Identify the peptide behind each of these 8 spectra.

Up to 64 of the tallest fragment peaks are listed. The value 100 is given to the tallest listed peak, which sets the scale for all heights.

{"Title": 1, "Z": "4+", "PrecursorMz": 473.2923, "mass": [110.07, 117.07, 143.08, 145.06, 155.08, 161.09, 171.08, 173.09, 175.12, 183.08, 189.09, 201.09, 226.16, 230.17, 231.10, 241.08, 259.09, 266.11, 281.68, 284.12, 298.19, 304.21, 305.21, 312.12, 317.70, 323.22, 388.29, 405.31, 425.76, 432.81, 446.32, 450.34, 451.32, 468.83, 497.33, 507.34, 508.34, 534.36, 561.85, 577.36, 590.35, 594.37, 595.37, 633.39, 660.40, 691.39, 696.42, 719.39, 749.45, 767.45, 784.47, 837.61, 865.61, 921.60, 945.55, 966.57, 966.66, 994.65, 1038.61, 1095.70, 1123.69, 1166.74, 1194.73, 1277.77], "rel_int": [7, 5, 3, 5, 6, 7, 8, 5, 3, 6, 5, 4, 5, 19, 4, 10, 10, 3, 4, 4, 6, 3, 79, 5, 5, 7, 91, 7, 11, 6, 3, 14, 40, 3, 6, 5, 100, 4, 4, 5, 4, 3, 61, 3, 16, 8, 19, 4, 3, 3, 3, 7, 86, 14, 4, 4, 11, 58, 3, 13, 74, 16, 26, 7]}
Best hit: K[+304.2071]K[+304.2071]EEATSGK[+304.2071] 95%
PTMs: a TMTpro tag on K1, a TMTpro tag on K2 and a TMTpro tag on K9
Formula: C64[13C]21H147N15[15N]6O25
Residues whose order the peaks leave open: none
Interpreted peaks:
mz,ion
451.32,y1
226.16,y1 2+
508.34,y2
595.37,y3
298.19,y3 2+
696.42,y4
767.45,y5
865.61,b2
994.65,b3
1123.69,b4
1194.73,b5
577.36,y3-H2O
749.45,y5-H2O
1277.77,b6-H2O
405.31,a1
837.61,a2
966.66,a3
1095.70,a4
1166.74,a5
117.07,int(SG-CO)
145.06,int(SG)
155.08,int(AT-H2O)
161.09,int(TS-CO)
171.08,int(TS-H2O)
173.09,int(AT)
183.08,int(EA-H2O)
189.09,int(TS)
201.09,int(EA)
231.10,int(EE-CO)
241.08,int(EE-H2O)
259.09,int(EE)
691.39,int(K[+304.2071]EE)
305.21,whole tag

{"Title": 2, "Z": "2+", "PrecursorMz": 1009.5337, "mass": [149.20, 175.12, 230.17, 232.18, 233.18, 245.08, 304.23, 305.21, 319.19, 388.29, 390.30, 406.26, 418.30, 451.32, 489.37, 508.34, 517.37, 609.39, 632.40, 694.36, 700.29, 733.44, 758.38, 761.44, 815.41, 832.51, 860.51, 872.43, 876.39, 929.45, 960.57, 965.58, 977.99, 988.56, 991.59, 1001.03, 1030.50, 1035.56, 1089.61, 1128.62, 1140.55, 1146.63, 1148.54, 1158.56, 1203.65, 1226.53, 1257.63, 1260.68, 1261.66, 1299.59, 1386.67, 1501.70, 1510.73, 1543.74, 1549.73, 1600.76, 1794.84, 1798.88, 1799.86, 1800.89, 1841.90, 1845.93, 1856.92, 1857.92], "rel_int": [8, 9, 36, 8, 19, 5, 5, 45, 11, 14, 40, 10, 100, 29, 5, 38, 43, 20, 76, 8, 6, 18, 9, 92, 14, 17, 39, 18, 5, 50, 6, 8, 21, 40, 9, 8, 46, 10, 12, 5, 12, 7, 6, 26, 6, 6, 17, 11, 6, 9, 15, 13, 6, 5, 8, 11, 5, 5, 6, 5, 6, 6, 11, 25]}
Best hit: [+304.2071]-LVDEVQTGGGC[+45.9877]TGK[+304.2071] 90%
Protein match: 4-aminobutyrate aminotransferase, mitochondrial (Abat, P61922)
Protein positions: 324-337
Interpreted peaks:
mz,ion
451.32,y1
508.34,y2
609.39,y3
758.38,y4
815.41,y5
872.43,y6
929.45,y7
1030.50,y8
1158.56,y9
1257.63,y10
1386.67,y11
1501.70,y12
1600.76,y13
418.30,b1
517.37,b2
632.40,b3
761.44,b4
860.51,b5
988.56,b6
1089.61,b7
1146.63,b8
1203.65,b9
1260.68,b10
1510.73,b12
1140.55,y9-H2O
1128.62,b8-H2O
1549.73,b13-H2O
390.30,a1
489.37,a2
733.44,a4
832.51,a5
960.57,a6
1001.03,prec-NH3 2+
245.08,int(DE)
305.21,whole tag

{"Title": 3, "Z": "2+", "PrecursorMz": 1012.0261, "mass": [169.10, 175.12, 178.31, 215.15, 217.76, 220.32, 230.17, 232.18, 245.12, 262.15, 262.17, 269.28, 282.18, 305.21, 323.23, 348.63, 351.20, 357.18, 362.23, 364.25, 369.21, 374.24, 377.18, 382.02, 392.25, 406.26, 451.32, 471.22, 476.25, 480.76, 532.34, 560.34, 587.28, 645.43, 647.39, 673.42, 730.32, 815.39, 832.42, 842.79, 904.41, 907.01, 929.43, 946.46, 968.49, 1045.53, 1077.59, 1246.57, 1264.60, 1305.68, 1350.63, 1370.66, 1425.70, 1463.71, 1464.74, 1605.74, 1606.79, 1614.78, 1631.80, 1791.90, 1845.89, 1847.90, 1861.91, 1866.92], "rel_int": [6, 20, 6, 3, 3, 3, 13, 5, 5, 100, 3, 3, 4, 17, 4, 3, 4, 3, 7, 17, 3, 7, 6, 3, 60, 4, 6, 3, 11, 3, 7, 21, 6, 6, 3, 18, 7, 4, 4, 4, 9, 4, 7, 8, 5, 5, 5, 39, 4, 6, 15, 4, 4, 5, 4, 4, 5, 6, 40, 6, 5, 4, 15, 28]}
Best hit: [+304.2071]-SPAISW[+31.9898]VNNLEVDSR 90%
PTMs: a TMTpro tag on the N-terminus and dioxidation on W6
Formula: C81[13C]7H140N22[15N]2O30
Protein match: UDP-glucose:glycoprotein glucosyltransferase 1 (Uggt1, Q6P5E4)
Protein positions: 455-469
Residues whose order the peaks leave open: P2-A3, S5-W6, L10-E11
Interpreted peaks:
mz,ion
175.12,y1
262.15,y2
377.18,y3
476.25,y4
832.42,y7
946.46,y8
1045.53,y9
1350.63,y11
1463.71,y12
1631.80,y14
392.25,b1
560.34,b3
673.42,b4
1077.59,b7
1305.68,b9
245.12,y2-NH3
587.28,y5-H2O
815.39,y7-NH3
929.43,y8-NH3
1246.57,y10-NH3
1614.78,y14-NH3
364.25,a1
532.34,a3
645.43,a4
169.10,int(PA)
282.18,int(PAI)
357.18,int(NLE)
369.21,int(PAIS)
471.22,int(NNLE)
305.21,whole tag

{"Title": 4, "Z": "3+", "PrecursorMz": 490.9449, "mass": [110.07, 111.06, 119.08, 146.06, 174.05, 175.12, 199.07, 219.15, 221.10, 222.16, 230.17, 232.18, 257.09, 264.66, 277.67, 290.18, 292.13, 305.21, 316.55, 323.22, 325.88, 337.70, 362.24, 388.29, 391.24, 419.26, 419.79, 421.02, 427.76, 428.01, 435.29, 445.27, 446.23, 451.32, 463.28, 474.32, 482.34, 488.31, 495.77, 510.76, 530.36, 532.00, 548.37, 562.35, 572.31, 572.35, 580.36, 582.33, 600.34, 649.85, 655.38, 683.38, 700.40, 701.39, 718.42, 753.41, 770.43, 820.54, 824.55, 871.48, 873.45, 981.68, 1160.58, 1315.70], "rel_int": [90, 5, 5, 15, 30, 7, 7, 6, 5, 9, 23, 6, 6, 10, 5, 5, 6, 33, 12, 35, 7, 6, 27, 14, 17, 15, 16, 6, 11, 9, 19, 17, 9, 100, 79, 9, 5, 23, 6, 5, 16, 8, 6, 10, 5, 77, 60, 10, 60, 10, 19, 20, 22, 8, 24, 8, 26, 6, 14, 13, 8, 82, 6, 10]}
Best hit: [+304.2071]-GTHTW[+3.9949]EK[+304.2071] 90%
PTMs: a TMTpro tag on the N-terminus, oxidation to kynurenine on W5 and a TMTpro tag on K7
Formula: C53[13C]14H105N13[15N]4O19
Protein match: Ubiquinone biosynthesis O-methyltransferase, mitochondrial (Coq3, Q8BMS4)
Protein positions: 278-284
Residues whose order the peaks leave open: none
Interpreted peaks:
mz,ion
451.32,y1
580.36,y2
770.43,y3
871.48,y4
362.24,b1
463.28,b2
600.34,b3
701.39,b4
446.23,b5 2+
510.76,b6 2+
562.35,y2-H2O
753.41,y3-NH3
495.77,y5-H2O 2+
445.27,b2-H2O
582.33,b3-H2O
683.38,b4-H2O
873.45,b5-H2O
435.29,a2
572.35,a3
292.13,int(TW[+3.9949])
110.07,imm. H
305.21,whole tag

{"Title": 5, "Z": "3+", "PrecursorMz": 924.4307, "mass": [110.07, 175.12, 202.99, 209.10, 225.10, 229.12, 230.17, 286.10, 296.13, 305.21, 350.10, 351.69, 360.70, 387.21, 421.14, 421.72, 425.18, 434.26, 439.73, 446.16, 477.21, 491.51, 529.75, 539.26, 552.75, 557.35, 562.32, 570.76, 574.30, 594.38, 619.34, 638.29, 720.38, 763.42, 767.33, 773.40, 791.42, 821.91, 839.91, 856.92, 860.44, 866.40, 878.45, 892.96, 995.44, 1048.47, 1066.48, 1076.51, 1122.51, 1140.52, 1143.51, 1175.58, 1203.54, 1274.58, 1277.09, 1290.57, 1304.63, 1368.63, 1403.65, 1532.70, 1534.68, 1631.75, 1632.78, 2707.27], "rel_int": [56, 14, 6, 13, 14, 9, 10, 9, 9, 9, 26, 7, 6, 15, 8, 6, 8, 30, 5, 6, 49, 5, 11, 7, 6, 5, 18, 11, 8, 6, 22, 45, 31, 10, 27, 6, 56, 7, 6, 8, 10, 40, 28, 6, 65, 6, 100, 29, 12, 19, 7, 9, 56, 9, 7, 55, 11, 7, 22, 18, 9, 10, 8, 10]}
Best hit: [+304.2071]-EQGTASM[+15.9949]DVELSHAEVEGSW[+31.9898]TR 85%
PTMs: a TMTpro tag on the N-terminus, oxidation on M7 and dioxidation on W20
Formula: C108[13C]7H180N30[15N]2O45S
Protein match: Obscurin (Obscn, A2AAJ9)
Protein positions: 2523-2544
Residues whose order the peaks leave open: M7-D8, G18-T21
Interpreted peaks:
mz,ion
175.12,y1
638.29,y5
767.33,y6
866.40,y7
995.44,y8
1066.48,y9
1203.54,y10
1290.57,y11
1403.65,y12
1532.70,y13
1631.75,y14
434.26,b1
562.32,b2
619.34,b3
720.38,b4
791.42,b5
878.45,b6
1140.52,b8
1368.63,b10
477.21,y3-NH3
1048.47,y9-H2O
773.40,b5-H2O
860.44,b6-H2O
1076.51,b8-CH4SO
1122.51,b8-H2O
1175.58,b9-CH4SO
1304.63,b10-CH4SO
763.42,a5
209.10,int(HA)
225.10,int(SH)
229.12,int(VE)
296.13,int(SHA)
350.10,int(SM[+15.9949]D)
421.14,int(ASM[+15.9949]D)
425.18,int(SHAE)
110.07,imm. H
305.21,whole tag

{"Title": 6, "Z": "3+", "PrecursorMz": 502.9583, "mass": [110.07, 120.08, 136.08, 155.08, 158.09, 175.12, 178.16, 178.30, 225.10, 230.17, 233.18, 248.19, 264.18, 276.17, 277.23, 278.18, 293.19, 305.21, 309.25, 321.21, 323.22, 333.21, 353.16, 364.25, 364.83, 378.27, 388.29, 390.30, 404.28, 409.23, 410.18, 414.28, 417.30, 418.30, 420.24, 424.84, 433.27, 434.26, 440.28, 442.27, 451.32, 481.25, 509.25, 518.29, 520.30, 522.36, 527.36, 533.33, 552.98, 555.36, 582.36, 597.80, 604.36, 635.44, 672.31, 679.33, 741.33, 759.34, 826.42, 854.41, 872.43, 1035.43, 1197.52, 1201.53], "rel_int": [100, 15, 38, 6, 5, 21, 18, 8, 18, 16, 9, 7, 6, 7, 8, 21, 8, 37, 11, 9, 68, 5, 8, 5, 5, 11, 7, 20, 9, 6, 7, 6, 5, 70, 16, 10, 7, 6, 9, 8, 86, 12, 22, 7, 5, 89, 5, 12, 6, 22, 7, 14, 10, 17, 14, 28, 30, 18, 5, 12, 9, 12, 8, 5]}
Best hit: SHQGVYSLLAK[+304.2071] 99%
PTMs: a TMTpro tag on K11
Formula: C62[13C]7H112N16[15N]2O19
Protein match: Titin (Ttn, A2ASS6)
Protein positions: 18377-18387
Residues whose order the peaks leave open: S1-H2
Interpreted peaks:
mz,ion
451.32,y1
522.36,y2
635.44,y3
225.10,b2
353.16,b3
410.18,b4
509.25,b5
672.31,b6
759.34,b7
872.43,b8
741.33,b7-H2O
854.41,b8-H2O
481.25,a5
110.07,imm. H
136.08,imm. Y
305.21,whole tag

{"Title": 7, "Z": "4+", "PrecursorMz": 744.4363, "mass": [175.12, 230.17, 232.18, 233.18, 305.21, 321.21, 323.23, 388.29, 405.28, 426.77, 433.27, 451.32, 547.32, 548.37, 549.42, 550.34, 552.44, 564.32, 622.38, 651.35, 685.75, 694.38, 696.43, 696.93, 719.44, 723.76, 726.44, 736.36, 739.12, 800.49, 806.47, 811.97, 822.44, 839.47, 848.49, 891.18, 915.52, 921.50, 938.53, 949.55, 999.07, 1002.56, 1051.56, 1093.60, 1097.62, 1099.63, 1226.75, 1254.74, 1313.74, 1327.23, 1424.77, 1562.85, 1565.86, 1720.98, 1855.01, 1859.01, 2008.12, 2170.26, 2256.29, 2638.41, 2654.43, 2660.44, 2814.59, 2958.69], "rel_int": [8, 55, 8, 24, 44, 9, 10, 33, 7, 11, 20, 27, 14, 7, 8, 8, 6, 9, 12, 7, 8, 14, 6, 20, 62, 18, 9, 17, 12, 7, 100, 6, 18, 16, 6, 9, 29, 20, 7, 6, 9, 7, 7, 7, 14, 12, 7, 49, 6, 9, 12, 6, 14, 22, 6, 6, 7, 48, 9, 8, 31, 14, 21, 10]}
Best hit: [+304.2071]-QNFQK[+304.2071]PGNVK[+304.2071]N[+0.9840]SPGNK[+304.2071] 90% or [+304.2071]-QNFQK[+304.2071]PGN[+0.9840]VK[+304.2071]NSPGNK[+304.2071] 5%
PTMs: a TMTpro tag on the N-terminus, a TMTpro tag on K5, a TMTpro tag on K10, deamidation on N11 and a TMTpro tag on K16
Formula: C107[13C]28H220N28[15N]8O37
Protein match: MICOS complex subunit Mic26 (Apoo, Q9DCZ4)
Protein positions: 183-198
Residues whose order the peaks leave open: P6-K10, G14-N15
Interpreted peaks, assuming the first:
mz,ion
451.32,y1
622.38,y3
719.44,y4
806.47,y5
921.50,y6
1720.98,y11
433.27,b1
547.32,b2
694.38,b3
822.44,b4
1254.74,b5
723.76,b11 3+
2256.29,b12
405.28,a1
1226.75,a5
800.49,int(PGNVK[+304.2071])
915.52,int(PGNVK[+304.2071]N[+0.9840])
305.21,whole tag

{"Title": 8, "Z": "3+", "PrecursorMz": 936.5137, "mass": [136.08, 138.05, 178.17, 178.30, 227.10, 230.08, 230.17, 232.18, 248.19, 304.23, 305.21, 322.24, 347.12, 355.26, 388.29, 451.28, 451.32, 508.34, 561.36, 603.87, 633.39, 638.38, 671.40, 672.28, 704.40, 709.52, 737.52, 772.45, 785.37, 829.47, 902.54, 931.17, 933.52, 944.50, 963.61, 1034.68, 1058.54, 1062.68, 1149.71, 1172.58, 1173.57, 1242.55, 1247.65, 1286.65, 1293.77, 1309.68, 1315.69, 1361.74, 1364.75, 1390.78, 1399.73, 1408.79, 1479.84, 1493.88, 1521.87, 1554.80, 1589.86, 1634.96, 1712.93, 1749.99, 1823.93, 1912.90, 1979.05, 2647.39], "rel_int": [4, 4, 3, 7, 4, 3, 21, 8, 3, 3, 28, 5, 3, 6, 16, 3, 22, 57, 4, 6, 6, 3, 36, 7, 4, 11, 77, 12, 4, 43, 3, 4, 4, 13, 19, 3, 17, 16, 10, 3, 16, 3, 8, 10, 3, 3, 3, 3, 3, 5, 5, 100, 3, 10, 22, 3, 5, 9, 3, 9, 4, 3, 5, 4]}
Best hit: [+304.2071]-K[+304.2071]PEVSGSDILDNN[+0.9840]GTYGK[+304.2071] 99%
PTMs: a TMTpro tag on the N-terminus, a TMTpro tag on K1, deamidation on N13 and a TMTpro tag on K18
Formula: C104[13C]21H202N24[15N]6O41
Protein match: Protein kinase C delta type (Prkcd, P28867)
Protein positions: 317-334
Residues whose order the peaks leave open: P2-E3
Interpreted peaks:
mz,ion
451.32,y1
508.34,y2
671.40,y3
772.45,y4
829.47,y5
944.50,y6
1058.54,y7
1173.57,y8
1286.65,y9
1399.73,y10
737.52,b1
963.61,b3
1062.68,b4
1149.71,b5
603.87,b6 2+
1293.77,b7
1408.79,b8
1521.87,b9
1634.96,b10
1749.99,b11
1979.05,b13
638.38,b7-H2O 2+
1390.78,b8-H2O
709.52,a1
1034.68,a4
1493.88,a9
227.10,int(PE)
230.08,int(DN)
347.12,int(SGSD)
136.08,imm. Y
305.21,whole tag

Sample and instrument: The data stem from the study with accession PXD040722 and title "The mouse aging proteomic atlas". Taxonomy: Mus musculus. Enzyme: trypsin. MS used: Orbitrap Fusion Lumos.